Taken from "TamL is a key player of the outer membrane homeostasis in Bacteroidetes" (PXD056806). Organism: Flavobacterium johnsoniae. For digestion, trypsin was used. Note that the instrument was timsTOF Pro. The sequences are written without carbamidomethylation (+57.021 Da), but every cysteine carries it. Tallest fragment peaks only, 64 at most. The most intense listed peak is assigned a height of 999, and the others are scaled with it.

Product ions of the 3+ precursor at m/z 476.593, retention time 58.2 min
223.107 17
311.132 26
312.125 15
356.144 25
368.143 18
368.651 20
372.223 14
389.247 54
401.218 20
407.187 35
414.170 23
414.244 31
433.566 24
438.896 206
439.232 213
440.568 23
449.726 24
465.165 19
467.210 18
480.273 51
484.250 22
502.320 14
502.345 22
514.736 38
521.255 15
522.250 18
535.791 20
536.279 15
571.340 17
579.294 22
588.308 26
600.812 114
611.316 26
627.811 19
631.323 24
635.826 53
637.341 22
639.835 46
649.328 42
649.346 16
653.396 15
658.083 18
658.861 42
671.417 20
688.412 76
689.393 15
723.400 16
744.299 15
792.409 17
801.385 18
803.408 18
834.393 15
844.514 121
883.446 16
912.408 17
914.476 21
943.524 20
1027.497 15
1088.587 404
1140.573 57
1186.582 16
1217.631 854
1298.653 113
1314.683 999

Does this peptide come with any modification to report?
The answer is no.

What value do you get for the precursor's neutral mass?
Take the m/z, subtract 1.00728, multiply what remains by 3, and you get 1426.757 Da.

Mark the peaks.
y3 +TLR at 389.247, y4 +I at 502.345, y5 +W at 688.412, y6 +R at 844.514, y7^2 +D at 480.273, y8 +E at 1088.587, y9 +E at 1217.631, y10 +P at 1314.683, y10^3 at 438.896, b9 at 1140.573, y3-NH3 at 372.223, y6-NH3^2 at 414.244, y8-H2O^2 at 535.791, y8-NH3^2 at 536.279, y9-NH3^2 at 600.812, y10-NH3^2 at 649.328, internal PEE at 356.144, internal WIT at 401.218, y10^3 iso1 at 439.232

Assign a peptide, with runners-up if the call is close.
LPEEDRWITLR, high, 99%